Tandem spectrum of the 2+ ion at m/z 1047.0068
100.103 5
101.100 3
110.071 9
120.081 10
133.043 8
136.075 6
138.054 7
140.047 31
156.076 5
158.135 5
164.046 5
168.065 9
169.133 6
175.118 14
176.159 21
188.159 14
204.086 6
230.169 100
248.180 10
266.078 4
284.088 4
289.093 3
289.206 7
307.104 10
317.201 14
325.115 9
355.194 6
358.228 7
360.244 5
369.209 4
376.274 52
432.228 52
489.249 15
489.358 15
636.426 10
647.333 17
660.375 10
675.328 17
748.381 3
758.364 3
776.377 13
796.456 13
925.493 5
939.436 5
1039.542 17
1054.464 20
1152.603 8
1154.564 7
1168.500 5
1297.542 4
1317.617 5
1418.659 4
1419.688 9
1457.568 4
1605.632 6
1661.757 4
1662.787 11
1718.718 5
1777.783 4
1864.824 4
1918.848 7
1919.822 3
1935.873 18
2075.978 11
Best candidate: [+229.1629]-SDGWTYDNEC[+57.0215]FLK[+229.1629] (almost certain)
Chemical formula: C88[13C]8H139N19[15N]2O29S | Precursor error: +0.6 ppm | Backbone bonds with an ion: 12 of 12 | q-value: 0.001 | Protein: Kazal-like domain-containing protein (NEMVEDRAFT_v1g113718, A7SCV7) | Position in protein: 274-286 | Organism: Nematostella vectensis | Neutral mass: 2091.999 Da | Residues whose order the peaks leave open: none
Marked peaks: immonium F (120.08); immonium C(cam) (133.04); immonium Y (136.08); intact tag (230.17); a1 (289.21); b1 (317.20); y1 (376.27); b2 (432.23); b3 (489.25); y2 (489.36); y3 (636.43); a4 (647.33); b4 (675.33); a5 (748.38); b5-H2O (758.36); b5 (776.38); y4 (796.46); y5 (925.49); b6 (939.44); y6 (1039.54); b7 (1054.46); y7 (1154.56); b8 (1168.50); b9 (1297.54); y8 (1317.62); b10 (1457.57)

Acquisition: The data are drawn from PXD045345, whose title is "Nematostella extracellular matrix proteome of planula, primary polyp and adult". Taxonomy: Nematostella vectensis. Sample conditions: material: decellularized mesoglea (extracellular matrix). For digestion, trypsin was used. MS used: Q Exactive.